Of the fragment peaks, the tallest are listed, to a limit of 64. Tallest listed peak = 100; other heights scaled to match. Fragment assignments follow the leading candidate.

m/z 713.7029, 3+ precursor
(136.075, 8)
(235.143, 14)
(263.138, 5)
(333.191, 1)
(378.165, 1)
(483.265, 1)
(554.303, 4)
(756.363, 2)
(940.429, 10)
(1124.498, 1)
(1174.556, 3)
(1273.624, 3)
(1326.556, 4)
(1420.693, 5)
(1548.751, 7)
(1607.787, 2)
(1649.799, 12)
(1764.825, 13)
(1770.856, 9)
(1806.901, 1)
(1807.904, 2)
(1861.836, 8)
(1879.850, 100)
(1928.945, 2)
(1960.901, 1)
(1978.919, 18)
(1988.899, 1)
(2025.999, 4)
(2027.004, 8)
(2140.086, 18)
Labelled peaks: [(333.191, "y2 +WK"), (1928.945, "y16"), (2025.999, "y17 +P"), (1806.901, "b16"), (1807.904, "b16 iso1"), (2027.004, "y17 iso1")]
Peptide candidates:
- LPENLKHLKDSMDGLDWK: about even, 60%
Precursor neutral mass: 2138.087 Da
Apparently also in the isolation window: YVDDTQFVRFDSDAPNPR [z=3] - b2 263.138, b3 378.165, y4 483.265, y5 554.303, y7 756.363, y10 1174.556, y11 1273.624, y12 1420.693, y13 1548.751, y14 1649.799, y15 1764.825, y16 1879.850, y17 1978.919

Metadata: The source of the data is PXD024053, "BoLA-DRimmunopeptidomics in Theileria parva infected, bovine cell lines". Sampled organism(s): Bos taurus. Protease: none.